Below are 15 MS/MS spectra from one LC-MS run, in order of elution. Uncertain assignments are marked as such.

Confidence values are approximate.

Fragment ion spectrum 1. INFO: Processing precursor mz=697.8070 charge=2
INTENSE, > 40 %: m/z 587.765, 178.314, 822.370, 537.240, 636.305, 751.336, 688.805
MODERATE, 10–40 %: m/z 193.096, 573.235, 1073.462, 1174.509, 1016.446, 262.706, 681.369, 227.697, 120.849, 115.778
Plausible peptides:
1. GYTGGHADSPNYR (99%)
Peak annotations:
ion	m/z
a2+	193.10
y10++	537.24
b6+	573.24
y11++	587.77
y5+	636.31
p-H2O++	688.81
y6+	751.34
y7+	822.37
y9+	1016.45
y10+	1073.46
y11+	1174.51

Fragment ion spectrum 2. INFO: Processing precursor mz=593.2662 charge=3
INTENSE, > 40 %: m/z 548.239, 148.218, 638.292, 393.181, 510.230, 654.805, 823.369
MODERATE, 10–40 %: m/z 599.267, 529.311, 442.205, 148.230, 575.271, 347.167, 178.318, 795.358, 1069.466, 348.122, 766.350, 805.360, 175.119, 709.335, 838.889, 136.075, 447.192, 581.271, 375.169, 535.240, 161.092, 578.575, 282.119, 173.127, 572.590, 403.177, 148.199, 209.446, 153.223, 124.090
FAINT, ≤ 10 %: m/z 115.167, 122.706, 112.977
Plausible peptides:
1. TSSGHPYAT(-18.01)AGGAGAYGDR (80%)
Peak annotations:
ion	m/z
immonium Y	136.08
a2+	161.09
y1+	175.12
int(SGH)	282.12
y3+	347.17
y8-NH3++	375.17
y9-H2O++	403.18
y4+	510.23
b12++	535.24
y5+	581.27
b14++	599.27
y6+	638.29
y14++	654.81
y7+	709.34
y8+	766.35
y17++	795.36
y9-H2O+	805.36
y9+	823.37
y18++	838.89
b12+	1069.47

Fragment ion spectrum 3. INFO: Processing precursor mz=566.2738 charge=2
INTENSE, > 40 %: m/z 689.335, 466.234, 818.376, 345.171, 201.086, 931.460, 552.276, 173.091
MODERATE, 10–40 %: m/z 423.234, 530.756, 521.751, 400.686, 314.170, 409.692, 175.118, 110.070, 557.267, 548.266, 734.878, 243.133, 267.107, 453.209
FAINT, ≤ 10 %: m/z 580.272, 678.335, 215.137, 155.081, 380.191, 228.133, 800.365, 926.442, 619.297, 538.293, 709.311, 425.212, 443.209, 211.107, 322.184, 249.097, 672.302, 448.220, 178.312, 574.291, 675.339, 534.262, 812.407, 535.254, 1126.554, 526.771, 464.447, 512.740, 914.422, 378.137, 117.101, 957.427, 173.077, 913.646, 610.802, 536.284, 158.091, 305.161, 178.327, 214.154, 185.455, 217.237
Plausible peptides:
1. AELEHETFR (99%)
Peak annotations:
ion	m/z
immonium H	110.07
y1-NH3+	158.09
a2+	173.09
y1+	175.12
b2+	201.09
int(EL-CO)	215.14
int(EL)	243.13
int(EH-H2O)	249.10
int(EH)	267.11
y2-NH3+	305.16
b3+	314.17
y2+	322.18
y5++	345.17
int(LEH)	380.19
y6-H2O++	400.69
y6++	409.69
y3+	423.23
b4+	443.21
y7++	466.23
y8-H2O++	521.75
y8++	530.76
y4-H2O+	534.26
y4-NH3+	535.25
y4+	552.28
p-H2O++	557.27
b5+	580.27
y5-NH3+	672.30
y5+	689.34
b6+	709.31
y6-H2O+	800.37
y6+	818.38
y7+	931.46
b8+	957.43

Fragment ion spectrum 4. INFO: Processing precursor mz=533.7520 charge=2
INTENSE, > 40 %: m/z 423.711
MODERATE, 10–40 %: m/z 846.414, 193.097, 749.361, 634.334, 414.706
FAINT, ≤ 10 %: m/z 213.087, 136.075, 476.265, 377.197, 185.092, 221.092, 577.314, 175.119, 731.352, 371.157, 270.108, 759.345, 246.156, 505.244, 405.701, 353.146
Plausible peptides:
1. GYPDGTVMAR (99%)
Peak annotations:
ion	m/z
immonium Y	136.08
y1+	175.12
int(PD-CO)	185.09
a2+	193.10
int(PD)	213.09
b2+	221.09
y2+	246.16
int(PDG)	270.11
int(PDGT)	371.16
y3+	377.20
y8-H2O++	414.71
y8++	423.71
y4+	476.27
y9++	505.24
y5+	577.31
y6+	634.33
y7-H2O+	731.35
y7+	749.36
y8+	846.41

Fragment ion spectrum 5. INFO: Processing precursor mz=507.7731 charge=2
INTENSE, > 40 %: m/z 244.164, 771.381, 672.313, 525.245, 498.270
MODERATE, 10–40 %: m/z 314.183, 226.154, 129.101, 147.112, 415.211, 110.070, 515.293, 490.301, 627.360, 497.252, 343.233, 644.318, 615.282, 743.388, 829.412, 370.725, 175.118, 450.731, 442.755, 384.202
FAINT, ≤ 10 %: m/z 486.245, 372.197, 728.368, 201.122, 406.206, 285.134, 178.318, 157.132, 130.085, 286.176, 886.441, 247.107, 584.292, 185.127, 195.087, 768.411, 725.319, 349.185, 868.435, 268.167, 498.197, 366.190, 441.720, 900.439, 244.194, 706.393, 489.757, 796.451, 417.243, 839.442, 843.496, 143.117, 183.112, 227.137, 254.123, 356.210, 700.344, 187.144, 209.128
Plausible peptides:
1. (-18.01)-EYLHFVPK (75%)
Peak annotations:
ion	m/z
immonium H	110.07
y1-H2O+	129.10
y1-NH3+	130.09
y1+	147.11
y2-H2O+	226.15
y2-NH3+	227.14
y2+	244.16
a2+	247.11
b4-H2O++	254.12
int(HF)	285.13
y5++	314.18
y3+	343.23
y6++	370.73
int(HFV)	384.20
y4+	490.30
a4+	497.25
b4+	525.25
y5+	627.36
a5+	644.32
b5+	672.31
a6+	743.39
b6+	771.38
b7+	868.44

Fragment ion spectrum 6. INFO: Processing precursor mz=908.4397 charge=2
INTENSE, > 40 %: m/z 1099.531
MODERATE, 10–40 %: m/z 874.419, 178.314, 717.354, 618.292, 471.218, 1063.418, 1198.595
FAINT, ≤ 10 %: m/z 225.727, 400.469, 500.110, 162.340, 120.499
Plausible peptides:
1. SPTGQFVPQPATQ(+0.98)EEAK (80%)
Peak annotations:
ion	m/z
b5+	471.22
b6+	618.29
b7+	717.35
y8+	874.42
y10+	1099.53
y11+	1198.60

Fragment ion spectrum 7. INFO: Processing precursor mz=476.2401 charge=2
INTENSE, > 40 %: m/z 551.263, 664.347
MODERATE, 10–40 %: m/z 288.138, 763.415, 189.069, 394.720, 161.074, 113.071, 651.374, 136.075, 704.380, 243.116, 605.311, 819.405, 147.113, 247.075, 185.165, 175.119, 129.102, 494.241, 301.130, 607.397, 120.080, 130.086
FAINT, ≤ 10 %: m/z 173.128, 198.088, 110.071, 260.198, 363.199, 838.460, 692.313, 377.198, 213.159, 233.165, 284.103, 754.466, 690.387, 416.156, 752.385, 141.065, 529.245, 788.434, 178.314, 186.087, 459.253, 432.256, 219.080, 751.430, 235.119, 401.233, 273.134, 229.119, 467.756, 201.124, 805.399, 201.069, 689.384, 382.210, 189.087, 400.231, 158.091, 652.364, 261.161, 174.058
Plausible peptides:
1. GMVLGMSTR (99%)
Peak annotations:
ion	m/z
y1-NH3+	158.09
a2+	161.07
y1+	175.12
int(VL-CO)	185.17
b2+	189.07
int(ST)	189.09
int(MS-H2O)	201.07
int(VL)	213.16
int(MS)	219.08
b3+	288.14
y3+	363.20
y7++	382.21
y4+	494.24
y5+	551.26
y6+	664.35
y7+	763.42

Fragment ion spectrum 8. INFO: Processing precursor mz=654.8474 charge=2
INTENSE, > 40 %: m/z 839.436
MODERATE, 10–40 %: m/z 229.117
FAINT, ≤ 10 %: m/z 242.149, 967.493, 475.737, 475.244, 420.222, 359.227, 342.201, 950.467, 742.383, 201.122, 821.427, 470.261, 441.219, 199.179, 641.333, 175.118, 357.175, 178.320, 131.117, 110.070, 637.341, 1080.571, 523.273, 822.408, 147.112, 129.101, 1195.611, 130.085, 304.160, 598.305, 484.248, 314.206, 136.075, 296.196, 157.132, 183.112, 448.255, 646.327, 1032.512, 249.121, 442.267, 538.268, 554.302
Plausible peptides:
1. LDIQPTSIHER (99%)
Peak annotations:
ion	m/z
immonium H	110.07
y1+	175.12
a2+	201.12
b2+	229.12
int(IQ)	242.15
y2+	304.16
a3+	314.21
b3+	342.20
int(DIQ)	357.18
y7++	420.22
y3+	441.22
a4+	442.27
b4+	470.26
y8-H2O++	475.24
y8-NH3++	475.74
y8++	484.25
y4+	554.30
y10++	598.31
y5+	641.33
p-NH3++	646.33
y6+	742.38
y7-H2O+	821.43
y7-NH3+	822.41
y7+	839.44
y8-NH3+	950.47
y8+	967.49
y9+	1080.57
y10+	1195.61

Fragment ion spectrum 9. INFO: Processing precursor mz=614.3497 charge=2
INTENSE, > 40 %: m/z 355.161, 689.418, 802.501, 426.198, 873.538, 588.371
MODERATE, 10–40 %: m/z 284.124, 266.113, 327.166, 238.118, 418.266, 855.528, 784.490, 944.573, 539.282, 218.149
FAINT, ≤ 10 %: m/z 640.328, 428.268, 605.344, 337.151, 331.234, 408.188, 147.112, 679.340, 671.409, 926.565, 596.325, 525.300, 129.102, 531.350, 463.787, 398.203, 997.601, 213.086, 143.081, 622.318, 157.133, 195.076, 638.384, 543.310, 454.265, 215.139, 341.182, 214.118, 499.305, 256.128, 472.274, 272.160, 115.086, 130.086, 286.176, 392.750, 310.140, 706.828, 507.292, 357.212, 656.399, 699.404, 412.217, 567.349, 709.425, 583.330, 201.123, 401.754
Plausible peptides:
1. (-18.01)-ETAAALTGLSLAK (75%)
Peak annotations:
ion	m/z
int(AA-CO)	115.09
y1-H2O+	129.10
y1-NH3+	130.09
int(AA)	143.08
y1+	147.11
b2-H2O+	195.08
y2-NH3+	201.12
b2+	213.09
int(AAA)	214.12
int(LT)	215.14
y2+	218.15
a3+	256.13
b3-H2O+	266.11
int(LTG)	272.16
b3+	284.12
y6-NH3++	286.18
a4+	327.17
y3+	331.23
b4-H2O+	337.15
b4+	355.16
int(AALT)	357.21
y8-H2O++	392.75
a5+	398.20
y8++	401.75
b5-H2O+	408.19
y4+	418.27
b5+	426.20
y9-H2O++	428.27
y10-H2O++	463.79
y11-H2O++	499.31
y5+	531.35
b6+	539.28
y6+	588.37
p-H2O++	605.34
b7-H2O+	622.32
b7+	640.33
y7-H2O+	671.41
b8-H2O+	679.34
y7+	689.42
y8-H2O+	784.49
y8+	802.50
y9-H2O+	855.53
y9+	873.54
y10-H2O+	926.57
y10+	944.57
y11-H2O+	997.60

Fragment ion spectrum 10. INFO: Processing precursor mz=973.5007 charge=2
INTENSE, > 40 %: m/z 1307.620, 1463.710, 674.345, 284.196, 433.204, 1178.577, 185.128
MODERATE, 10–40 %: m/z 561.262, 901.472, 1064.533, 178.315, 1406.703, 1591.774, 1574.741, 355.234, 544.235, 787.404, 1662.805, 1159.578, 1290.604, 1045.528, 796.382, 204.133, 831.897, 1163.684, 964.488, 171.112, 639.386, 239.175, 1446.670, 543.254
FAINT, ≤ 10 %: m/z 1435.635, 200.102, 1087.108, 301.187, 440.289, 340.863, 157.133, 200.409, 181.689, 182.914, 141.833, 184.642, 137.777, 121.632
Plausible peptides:
1. IAVAQGVENYNILQNN(+0.98)GK (95%)
2. IAVAQGVENYNILQN(+0.98)NGK (5%)
Peak annotations, assuming the first:
ion	m/z
a2+	157.13
int(AV)	171.11
b2+	185.13
int(AQ)	200.10
y2+	204.13
b3+	284.20
b4+	355.23
y4+	433.20
y5-NH3+	544.24
y5+	561.26
b7+	639.39
y6+	674.35
y14++	796.38
y15++	831.90
y8+	901.47
p-H2O++	964.49
b10+	1045.53
y9+	1064.53
b11+	1159.58
y10+	1178.58
y11-NH3+	1290.60
y11+	1307.62
y13-NH3+	1446.67
y13+	1463.71
y14-NH3+	1574.74
y14+	1591.77
y15+	1662.81

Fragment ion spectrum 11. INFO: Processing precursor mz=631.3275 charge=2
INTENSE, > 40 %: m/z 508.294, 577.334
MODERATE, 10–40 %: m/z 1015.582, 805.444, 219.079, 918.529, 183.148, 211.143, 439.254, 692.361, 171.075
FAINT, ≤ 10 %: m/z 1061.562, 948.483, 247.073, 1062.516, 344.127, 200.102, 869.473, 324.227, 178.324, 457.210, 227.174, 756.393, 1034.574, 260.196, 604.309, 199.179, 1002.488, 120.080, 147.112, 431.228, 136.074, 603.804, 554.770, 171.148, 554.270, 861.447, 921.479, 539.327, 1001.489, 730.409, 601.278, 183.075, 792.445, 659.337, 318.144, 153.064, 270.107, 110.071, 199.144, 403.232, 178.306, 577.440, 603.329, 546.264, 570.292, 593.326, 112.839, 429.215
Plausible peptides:
1. DMPLIDPGYLK (99%)
Peak annotations:
ion	m/z
immonium Y	136.07
y1+	147.11
int(PL-CO)	183.15
int(LI-CO)	199.18
int(PL)	211.14
a2+	219.08
int(LI)	227.17
b2+	247.07
y2+	260.20
int(DPG)	270.11
int(PGY)	318.14
int(PLI)	324.23
b3+	344.13
a4+	429.22
int(PGYL)	431.23
int(PLID)	439.25
b4+	457.21
y9++	508.29
b5+	570.29
y5+	577.33
int(PLIDPG)	593.33
y6+	692.36
y7+	805.44
y8+	918.53
y9+	1015.58

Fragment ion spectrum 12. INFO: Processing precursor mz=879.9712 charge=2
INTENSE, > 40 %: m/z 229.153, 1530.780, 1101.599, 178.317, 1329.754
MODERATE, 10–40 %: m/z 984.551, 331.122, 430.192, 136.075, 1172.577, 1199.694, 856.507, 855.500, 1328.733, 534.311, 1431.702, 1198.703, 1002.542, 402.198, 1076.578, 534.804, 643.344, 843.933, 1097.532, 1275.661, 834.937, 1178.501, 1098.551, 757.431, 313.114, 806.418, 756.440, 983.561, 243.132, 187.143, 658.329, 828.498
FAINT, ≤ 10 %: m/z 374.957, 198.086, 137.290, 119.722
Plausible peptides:
1. DTNVPVVGGHSGPTIVPL (60%)
Peak annotations:
ion	m/z
y2+	229.15
b3-H2O+	313.11
b3+	331.12
a4+	402.20
b4+	430.19
y14+	1329.75
b15+	1431.70
b16+	1530.78

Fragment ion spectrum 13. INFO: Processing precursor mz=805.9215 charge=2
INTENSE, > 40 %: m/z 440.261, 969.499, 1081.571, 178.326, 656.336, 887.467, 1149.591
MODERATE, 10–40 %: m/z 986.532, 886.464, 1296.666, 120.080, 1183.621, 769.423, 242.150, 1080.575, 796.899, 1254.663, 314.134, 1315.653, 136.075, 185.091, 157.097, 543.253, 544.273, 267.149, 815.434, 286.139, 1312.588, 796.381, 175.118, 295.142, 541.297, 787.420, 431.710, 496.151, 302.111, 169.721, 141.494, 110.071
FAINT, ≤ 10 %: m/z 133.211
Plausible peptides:
1. GDLAATLAELSEPPRA (90%)
Peak annotations:
ion	m/z
b3+	286.14
int(SEP)	314.13
y4+	440.26
y6+	656.34
y7+	769.42
y9+	969.50
y11+	1183.62
y12+	1254.66

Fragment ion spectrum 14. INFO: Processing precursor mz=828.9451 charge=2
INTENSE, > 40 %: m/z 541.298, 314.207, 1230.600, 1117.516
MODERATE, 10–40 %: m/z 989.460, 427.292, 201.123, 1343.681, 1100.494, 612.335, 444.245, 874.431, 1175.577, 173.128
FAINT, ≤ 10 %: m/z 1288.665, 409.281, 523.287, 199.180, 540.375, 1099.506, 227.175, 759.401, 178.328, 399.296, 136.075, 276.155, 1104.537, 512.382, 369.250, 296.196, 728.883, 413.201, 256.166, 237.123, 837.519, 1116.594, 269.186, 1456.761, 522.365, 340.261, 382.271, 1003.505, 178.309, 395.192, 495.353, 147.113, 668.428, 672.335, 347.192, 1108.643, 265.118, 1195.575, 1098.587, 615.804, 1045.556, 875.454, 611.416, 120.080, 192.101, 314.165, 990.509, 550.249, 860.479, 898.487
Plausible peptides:
1. SLLLLQDDFAPPAEK (99%)
Peak annotations:
ion	m/z
immonium F	120.08
y1+	147.11
a2+	173.13
int(LL-CO)	199.18
b2+	201.12
int(LL)	227.18
y2+	276.16
b3-H2O+	296.20
b3+	314.21
int(LLL)	340.26
y3+	347.19
int(PPAE)	395.19
a4+	399.30
b4-H2O+	409.28
b4+	427.29
y4+	444.25
a5+	512.38
b5-H2O+	522.37
y5-H2O+	523.29
b5+	540.38
y5+	541.30
y6+	612.34
y11++	615.80
b6+	668.43
y13++	728.88
y7+	759.40
y8+	874.43
b8+	898.49
y9+	989.46
b9+	1045.56
b10-H2O+	1098.59
y10-H2O+	1099.51
y10-NH3+	1100.49
b10+	1116.59
y10+	1117.52
y11+	1230.60
y12+	1343.68
y13+	1456.76

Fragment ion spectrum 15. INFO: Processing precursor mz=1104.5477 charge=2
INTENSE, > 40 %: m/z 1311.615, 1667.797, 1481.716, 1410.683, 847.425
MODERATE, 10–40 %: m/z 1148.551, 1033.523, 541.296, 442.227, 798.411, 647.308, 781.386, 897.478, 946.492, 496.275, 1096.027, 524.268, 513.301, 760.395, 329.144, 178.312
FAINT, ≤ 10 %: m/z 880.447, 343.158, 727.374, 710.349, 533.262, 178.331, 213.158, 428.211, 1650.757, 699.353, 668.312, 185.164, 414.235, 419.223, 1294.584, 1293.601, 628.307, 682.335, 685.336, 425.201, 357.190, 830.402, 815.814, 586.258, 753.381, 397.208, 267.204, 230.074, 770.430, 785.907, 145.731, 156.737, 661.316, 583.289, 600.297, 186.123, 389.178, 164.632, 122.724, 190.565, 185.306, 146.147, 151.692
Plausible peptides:
1. VLDNVWAVYDSVSLNNNSAK (99%)
Peak annotations:
ion	m/z
a2+	185.16
b2+	213.16
int(DN)	230.07
int(DNV)	329.14
int(LDN)	343.16
int(VWA)	357.19
a4+	414.24
y4+	419.22
b4-NH3+	425.20
b4+	442.23
a5+	513.30
b5-NH3+	524.27
y5+	533.26
b5+	541.30
y6+	647.31
b6-NH3+	710.35
b6+	727.37
y7+	760.40
b7-NH3+	781.39
b7+	798.41
y8-NH3+	830.40
y8+	847.43
b8-NH3+	880.45
b8+	897.48
y9+	946.49
y10+	1033.52
p-NH3++	1096.03
y11+	1148.55
y12-H2O+	1293.60
y12-NH3+	1294.58
y12+	1311.62
y13+	1410.68
y14+	1481.72
y15-NH3+	1650.76
y15+	1667.80

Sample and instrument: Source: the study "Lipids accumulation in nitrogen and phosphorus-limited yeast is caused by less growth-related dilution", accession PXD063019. Organisms in this study: Yarrowia lipolytica and Rhodotorula toruloides. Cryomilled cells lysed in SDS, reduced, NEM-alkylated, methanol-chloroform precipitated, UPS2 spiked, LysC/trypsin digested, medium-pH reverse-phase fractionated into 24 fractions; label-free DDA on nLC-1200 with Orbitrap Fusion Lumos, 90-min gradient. Recorded for this sample: strain: IFO0880; material: cells; method: label-free data-dependent acquisition, Orbitrap Fusion Lumos. Proteolysis was carried out with trypsin. For these spectra the fragmentation method was HCD.